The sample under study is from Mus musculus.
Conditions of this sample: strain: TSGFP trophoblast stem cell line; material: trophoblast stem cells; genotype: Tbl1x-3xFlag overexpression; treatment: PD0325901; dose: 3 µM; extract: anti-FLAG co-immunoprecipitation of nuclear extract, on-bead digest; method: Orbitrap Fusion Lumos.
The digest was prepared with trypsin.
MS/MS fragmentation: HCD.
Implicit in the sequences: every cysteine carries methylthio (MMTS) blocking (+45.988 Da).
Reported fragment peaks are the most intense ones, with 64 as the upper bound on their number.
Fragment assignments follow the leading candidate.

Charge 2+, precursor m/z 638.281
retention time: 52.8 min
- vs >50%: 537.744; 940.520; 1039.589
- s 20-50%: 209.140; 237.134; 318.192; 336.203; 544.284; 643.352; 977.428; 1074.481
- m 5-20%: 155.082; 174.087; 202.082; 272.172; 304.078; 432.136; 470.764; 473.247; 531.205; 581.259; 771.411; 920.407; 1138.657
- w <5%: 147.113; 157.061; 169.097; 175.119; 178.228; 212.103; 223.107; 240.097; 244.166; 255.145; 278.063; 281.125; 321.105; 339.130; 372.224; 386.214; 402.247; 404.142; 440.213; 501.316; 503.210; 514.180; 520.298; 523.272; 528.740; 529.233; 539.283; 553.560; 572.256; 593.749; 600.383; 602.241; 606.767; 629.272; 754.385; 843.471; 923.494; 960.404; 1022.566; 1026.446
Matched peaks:
* 175.119 = y1 +R
* 272.172 = y2 +P
* 386.214 = y3 +N
* 473.247 = y4 +S
* 544.284 = y5 +A
* 643.352 = y6 +V
* 771.411 = y7 +Q
* 920.407 = y8 +C
* 977.428 = y9 +G
* 1074.481 = y10 +P
* 537.744 = y10^2+
* 581.259 = y11^2+ +S
* 202.082 = b2 +NS
* 255.145 = y2-NH3
* 754.385 = y7-NH3
* 960.404 = y9-NH3
* 528.740 = y10-H2O^2+
* 529.233 = y10-NH3^2+
* 572.256 = y11-H2O^2+
* 281.125 = b3-H2O
* 339.130 = b4-NH3
* 174.087 = a2
* 629.272 = p-H2O^2+
* 155.082 = int. PG
* 212.103 = int. NP
* 278.063 = int. CQ
* 304.078 = int. PGC
* 432.136 = int. PGCQ
* 531.205 = int. PGCQV
* 602.241 = int. PGCQVA
What it could be:
* NSPGCQVASNPR (99%)
Modifications: only the fixed ones
Chemical formula: C49H82N18O18S2
Cleavages seen: 11 of 11
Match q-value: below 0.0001
Protein match: 5'-3' exoribonuclease 2 (Xrn2, Q9DBR1)
Species: Mus musculus
Observed mass: 1274.547 Da
Order taken from the database: none
Probable co-eluting peptide: HVVPNEVVVQR, charge 2, m/z 638.36; its peaks: b2 237.134, b3 336.203, y3 402.247, y4 501.316, y5 600.383, y7 843.471, y8 940.520, y9 1039.589, y10 1138.657